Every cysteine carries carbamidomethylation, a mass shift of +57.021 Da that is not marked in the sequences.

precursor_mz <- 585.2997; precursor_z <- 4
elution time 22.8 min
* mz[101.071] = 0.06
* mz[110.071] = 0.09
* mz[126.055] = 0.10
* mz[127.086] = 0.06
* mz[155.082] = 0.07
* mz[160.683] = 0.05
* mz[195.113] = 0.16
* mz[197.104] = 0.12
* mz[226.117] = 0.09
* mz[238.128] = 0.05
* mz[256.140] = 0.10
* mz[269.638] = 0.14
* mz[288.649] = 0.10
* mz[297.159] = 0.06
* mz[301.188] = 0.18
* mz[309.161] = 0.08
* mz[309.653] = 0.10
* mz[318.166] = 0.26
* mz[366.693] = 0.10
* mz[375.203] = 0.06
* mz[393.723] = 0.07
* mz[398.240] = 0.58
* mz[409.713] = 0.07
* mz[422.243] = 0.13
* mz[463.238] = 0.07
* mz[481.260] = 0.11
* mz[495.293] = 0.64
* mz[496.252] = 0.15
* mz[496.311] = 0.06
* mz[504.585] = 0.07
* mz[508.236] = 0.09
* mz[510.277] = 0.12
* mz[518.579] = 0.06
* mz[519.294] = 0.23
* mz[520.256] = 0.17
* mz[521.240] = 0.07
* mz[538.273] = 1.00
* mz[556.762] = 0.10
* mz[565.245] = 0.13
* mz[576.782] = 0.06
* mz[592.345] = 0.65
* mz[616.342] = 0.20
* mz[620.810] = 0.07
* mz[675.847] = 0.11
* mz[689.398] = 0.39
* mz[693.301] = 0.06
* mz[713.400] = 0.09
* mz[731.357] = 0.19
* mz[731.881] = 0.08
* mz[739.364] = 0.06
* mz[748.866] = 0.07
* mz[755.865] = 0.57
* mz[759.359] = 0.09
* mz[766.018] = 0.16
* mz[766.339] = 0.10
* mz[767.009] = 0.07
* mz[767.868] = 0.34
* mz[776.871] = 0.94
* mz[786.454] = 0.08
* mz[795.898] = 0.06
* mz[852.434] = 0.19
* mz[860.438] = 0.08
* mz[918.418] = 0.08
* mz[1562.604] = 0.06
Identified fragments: 301.19: y3 +PGK; 398.24: y4 +P; 495.29: y5 +P; 592.35: y6 +P; 689.40: y7 +P; 786.45: y8 +P; 422.24: y9^2 +G; 675.85: y14^2; 852.43: y17^2 +PQQ; 256.14: b2 +(ac)-GR; 538.27: b5 +PQG; 269.64: b5^2; 318.17: b6^2 +P; 366.69: b7^2 +P; 860.44: b8 +Q; 776.87: b15^2; 731.36: b22^3; 238.13: b2-H2O; 463.24: b4-H2O; 520.26: b5-H2O; 521.24: b5-NH3; 309.16: b6-H2O^2; 309.65: b6-NH3^2; 739.36: b14-H2O^2; 767.87: b15-H2O^2; 510.28: a5; 127.09: int GP-CO; 155.08: int GP; 195.11: int PP; 226.12: int PQ; 101.07: Q immonium; 110.07: H immonium
Rank 1: (ac)-GRPQGPPQQGGHQQGPPPPPPGK
Reliability: 99%
Alternative assignments: n/a
Mods: acetylation on the N-terminus
Theoretical neutral mass: 2337.1727 Da
Error: -1.3 ppm
Matched intensity: 68%
From protein: Salivary acidic proline-rich phosphoprotein 1/2 (PRH1, P02810)
Neutral mass: 2337.170 Da
Order taken from the database: G1-R2, P3-G5, G10-Q14, P21-G22

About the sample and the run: The analysed material came from Homo sapiens. Enzyme used for proteolysis: trypsin. Fragmentation mode: HCD.